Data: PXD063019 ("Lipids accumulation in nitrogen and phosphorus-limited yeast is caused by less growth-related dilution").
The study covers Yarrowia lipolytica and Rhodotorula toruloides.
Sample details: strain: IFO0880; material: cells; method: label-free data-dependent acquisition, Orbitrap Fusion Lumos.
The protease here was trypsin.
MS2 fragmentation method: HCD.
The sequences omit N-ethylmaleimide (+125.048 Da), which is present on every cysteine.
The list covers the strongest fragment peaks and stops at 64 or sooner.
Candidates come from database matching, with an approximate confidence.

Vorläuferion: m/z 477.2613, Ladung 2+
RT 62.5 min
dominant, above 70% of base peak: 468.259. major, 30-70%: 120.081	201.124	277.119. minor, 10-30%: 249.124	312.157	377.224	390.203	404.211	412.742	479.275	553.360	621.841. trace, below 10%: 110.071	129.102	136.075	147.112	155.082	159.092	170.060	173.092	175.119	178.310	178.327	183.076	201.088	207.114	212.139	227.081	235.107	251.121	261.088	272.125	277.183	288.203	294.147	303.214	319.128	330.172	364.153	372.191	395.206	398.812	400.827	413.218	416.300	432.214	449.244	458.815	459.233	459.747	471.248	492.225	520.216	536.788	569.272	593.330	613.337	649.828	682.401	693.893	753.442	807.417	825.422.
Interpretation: EAAEHIRK 0.99
Mods: none
Precursor error: -1.0 ppm
Cleavages seen: 7 of 7
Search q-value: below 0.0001
Precursor neutral mass: 952.508 Da
Specificity: one end was not made by the enzyme
Order taken from the database: none
Annotation:
468.259  p-18^2
553.360  y(4)
377.224  y(6)^2
404.211  b(7)^2
412.742  y(7)^2
753.442  y(6)
682.401  y(5)
173.092  a(2)
201.088  b(2)
303.214  y(2)
110.071  imm. H
416.300  y(3)
277.183  y(4)^2
395.206  b(7)-18^2
807.417  b(7)
129.102  y(1)-18
520.216  b(5)-18
272.125  b(3)
147.112  y(1)
183.076  b(2)-18